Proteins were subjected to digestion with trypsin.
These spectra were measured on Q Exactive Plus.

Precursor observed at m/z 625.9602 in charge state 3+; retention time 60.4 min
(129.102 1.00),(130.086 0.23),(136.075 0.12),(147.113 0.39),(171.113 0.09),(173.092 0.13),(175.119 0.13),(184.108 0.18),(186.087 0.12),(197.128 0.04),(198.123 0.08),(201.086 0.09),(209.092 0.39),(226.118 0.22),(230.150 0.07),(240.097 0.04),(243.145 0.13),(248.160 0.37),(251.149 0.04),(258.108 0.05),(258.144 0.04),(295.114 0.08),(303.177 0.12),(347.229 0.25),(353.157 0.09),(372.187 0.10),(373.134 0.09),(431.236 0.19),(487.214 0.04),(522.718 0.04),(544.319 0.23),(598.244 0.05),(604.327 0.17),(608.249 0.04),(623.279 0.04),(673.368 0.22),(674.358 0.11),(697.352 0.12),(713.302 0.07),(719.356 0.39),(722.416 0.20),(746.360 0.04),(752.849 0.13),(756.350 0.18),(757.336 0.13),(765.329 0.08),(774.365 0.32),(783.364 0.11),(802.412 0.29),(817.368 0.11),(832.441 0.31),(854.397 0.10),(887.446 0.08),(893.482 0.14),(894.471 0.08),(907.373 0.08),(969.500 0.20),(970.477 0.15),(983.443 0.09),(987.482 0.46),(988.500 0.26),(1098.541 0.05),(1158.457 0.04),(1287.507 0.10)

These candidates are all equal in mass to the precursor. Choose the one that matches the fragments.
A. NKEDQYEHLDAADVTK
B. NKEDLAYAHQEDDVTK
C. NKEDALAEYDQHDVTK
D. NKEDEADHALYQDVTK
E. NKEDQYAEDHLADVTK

Option A. The b and y ion matches total 16 for A, 9 for B, 9 for C, 9 for D and 10 for E.

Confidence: confident
Fragment annotation: y1 (147.113); y2 (248.160); y3 (347.229); y6 (604.327); y7 (719.356); y8 (832.441); y9 (969.500); y10 (1098.541); y13^2 (752.849); y14^2 (817.368); b2 (243.145); b3 (372.187); b4 (487.214); b7 (907.373); b8^2 (522.718); b13^2 (765.329); y1-H2O (129.102); y1-NH3 (130.086); y2-H2O (230.150); y5-H2O^2 (258.144); b2-NH3 (226.118); b5-NH3 (598.244); int(DAA) (258.108); int(EDQ) (373.134); immonium Y (136.075)